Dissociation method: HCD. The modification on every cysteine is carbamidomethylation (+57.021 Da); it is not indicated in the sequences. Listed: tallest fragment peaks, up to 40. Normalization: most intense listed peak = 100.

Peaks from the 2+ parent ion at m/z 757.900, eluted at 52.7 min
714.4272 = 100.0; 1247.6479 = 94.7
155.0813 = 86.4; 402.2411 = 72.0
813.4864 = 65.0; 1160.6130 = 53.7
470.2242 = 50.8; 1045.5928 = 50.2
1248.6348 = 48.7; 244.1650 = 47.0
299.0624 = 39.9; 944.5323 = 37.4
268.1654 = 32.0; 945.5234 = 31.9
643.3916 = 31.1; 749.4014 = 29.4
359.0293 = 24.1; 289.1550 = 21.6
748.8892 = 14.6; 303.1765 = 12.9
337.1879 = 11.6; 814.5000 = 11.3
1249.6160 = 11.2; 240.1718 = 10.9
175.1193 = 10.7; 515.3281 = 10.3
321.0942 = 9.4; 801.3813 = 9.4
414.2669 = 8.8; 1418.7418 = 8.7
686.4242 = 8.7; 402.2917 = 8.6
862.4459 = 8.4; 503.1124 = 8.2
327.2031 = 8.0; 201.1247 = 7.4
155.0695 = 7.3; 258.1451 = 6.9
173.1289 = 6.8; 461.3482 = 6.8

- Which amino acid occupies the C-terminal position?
  Arginine [R].

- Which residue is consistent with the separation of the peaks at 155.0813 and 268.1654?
  The gap comes to 113.0841. The residue that fits is leucine or isoleucine (L/I), residue mass 113.0841.

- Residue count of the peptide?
  14 residues in total.

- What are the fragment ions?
  m/z 175.1193: y1 +R
m/z 303.1765: y2 +Q
m/z 402.2411: y3 +V
m/z 515.3281: y4 +L
m/z 643.3916: y5 +Q
m/z 714.4272: y6 +A
m/z 813.4864: y7 +V
m/z 944.5323: y8 +M
m/z 1045.5928: y9 +T
m/z 1160.6130: y10 +D
m/z 1247.6479: y11 +S
m/z 155.0813: b2 +PG
m/z 268.1654: b3 +I
m/z 470.2242: b5 +SD
m/z 801.3813: b8 +TMV
m/z 337.1879: b4-H2O
m/z 240.1718: a3
m/z 748.8892: p-H2O(2+)
m/z 749.4014: p-NH3(2+)
m/z 173.1289: internal-IS-CO
m/z 201.1247: internal-IS
m/z 258.1451: internal-GIS

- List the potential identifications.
  PGISDTMVAQLVQR (90%)